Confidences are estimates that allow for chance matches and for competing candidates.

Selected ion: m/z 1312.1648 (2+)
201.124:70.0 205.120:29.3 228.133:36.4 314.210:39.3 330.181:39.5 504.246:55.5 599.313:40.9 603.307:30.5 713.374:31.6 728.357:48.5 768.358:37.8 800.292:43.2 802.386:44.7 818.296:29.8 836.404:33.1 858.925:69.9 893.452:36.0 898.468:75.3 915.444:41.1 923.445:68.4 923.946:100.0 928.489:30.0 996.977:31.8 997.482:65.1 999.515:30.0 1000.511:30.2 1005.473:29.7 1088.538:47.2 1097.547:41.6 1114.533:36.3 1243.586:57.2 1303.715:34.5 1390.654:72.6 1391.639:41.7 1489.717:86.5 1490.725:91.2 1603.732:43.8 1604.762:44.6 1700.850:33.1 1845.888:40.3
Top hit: ANDGKIEGLTDEFVNLEFLSLISV (0.99)
Formula: C118H187N27O40
Theoretical neutral mass: 2622.3429 Da
Error: -10.6 ppm
Explained intensity: 71%
Backbone bonds with an ion: 13 of 23
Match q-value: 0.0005
Observed mass: 2622.315 Da
Termini: one end was not made by the enzyme
Assignments:
201.124:70.0[LS internal] 205.120:29.3[y2] 228.133:36.4[NL internal] 314.210:39.3[LSL internal] 330.181:39.5[none] 504.246:55.5[NLEF internal] 599.313:40.9[b6] 603.307:30.5[none] 713.374:31.6[none] 728.357:48.5[b7] 768.358:37.8[b8-NH3] 800.292:43.2[none] 802.386:44.7[b15(2+)] 818.296:29.8[none] 836.404:33.1[none] 858.925:69.9[b16(2+)] 893.452:36.0[none] 898.468:75.3[b9] 915.444:41.1[none] 923.445:68.4[b17(2+)] 923.946:100.0[b17(2+) M+1] 928.489:30.0[none] 996.977:31.8[b18(2+)] 997.482:65.1[b18(2+) M+1] 999.515:30.0[b10] 1000.511:30.2[b10 M+1] 1005.473:29.7[none] 1088.538:47.2[b20-NH3(2+)] 1097.547:41.6[none] 1114.533:36.3[b11] 1243.586:57.2[b12] 1303.715:34.5[none] 1390.654:72.6[b13] 1391.639:41.7[none] 1489.717:86.5[b14] 1490.725:91.2[b14 M+1] 1603.732:43.8[b15] 1604.762:44.6[none] 1700.850:33.1[none] 1845.888:40.3[b17]

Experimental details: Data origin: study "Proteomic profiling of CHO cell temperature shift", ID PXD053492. The sample was sourced from Cricetulus griseus. Cells were lysed in RIPA buffer with sonication, then digested with trypsin by semi-automated SP3. Peptides were separated by nano C18 reversed-phase LC with a 150 min gradient and analysed by Orbitrap DDA (top 20 HCD) in positive mode. The protein sample was treated with trypsin for digestion. MS/MS on Orbitrap Eclipse, fragmentation by HCD.